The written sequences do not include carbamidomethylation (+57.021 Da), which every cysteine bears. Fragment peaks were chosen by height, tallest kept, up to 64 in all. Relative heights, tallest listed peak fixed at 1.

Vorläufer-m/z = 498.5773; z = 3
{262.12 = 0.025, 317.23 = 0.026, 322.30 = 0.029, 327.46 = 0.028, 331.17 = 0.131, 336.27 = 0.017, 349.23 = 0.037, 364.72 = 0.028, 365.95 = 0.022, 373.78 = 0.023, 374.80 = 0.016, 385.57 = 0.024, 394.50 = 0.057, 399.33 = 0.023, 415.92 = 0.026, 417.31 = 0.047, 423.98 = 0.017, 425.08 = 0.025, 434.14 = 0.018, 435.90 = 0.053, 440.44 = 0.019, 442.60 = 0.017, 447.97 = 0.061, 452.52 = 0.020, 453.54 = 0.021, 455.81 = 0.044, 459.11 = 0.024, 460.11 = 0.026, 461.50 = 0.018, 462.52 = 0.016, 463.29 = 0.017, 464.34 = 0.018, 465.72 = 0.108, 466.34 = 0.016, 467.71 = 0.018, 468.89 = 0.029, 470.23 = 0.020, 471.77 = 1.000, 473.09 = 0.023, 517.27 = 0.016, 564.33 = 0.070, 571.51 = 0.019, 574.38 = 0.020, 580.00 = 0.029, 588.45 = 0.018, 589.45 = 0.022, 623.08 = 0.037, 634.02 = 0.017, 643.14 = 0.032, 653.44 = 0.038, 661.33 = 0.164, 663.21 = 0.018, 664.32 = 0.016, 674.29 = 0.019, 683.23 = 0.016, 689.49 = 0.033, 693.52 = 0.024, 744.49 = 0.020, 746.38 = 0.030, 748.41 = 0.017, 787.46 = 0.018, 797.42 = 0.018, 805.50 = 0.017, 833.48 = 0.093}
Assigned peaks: y2+ 262.12; b3+ 317.23; y6++ or y3-H2O+ 331.17; y3+ 349.23; b8++ 373.78; b9++ 417.31; b10++ 465.72; y5+ 564.33; y12++ 589.45; y6+ 661.33; b7+ 689.49; b8+ 746.38; b9+ 833.48
ID: KSTPSSTGSPSQSSR (0.99)
Formula: C58H100N20O26
Explained intensity: 27%
Backbone bonds with an ion: 7 of 14
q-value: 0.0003
Precursor neutral mass: 1492.710 Da

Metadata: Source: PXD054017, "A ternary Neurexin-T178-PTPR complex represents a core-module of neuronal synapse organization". Organisms in this study: Mus musculus and Rattus norvegicus. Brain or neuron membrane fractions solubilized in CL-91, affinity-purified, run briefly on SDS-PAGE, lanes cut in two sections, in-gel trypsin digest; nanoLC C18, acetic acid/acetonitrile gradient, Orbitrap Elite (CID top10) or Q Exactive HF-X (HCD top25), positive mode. Recorded for this sample: material: brain membrane fraction; treatment: affinity purification with anti-NRX1A; method: Orbitrap Elite, CID top10. The digest was prepared with trypsin. Fragment masses are of low resolution, good to about 0.5 m/z.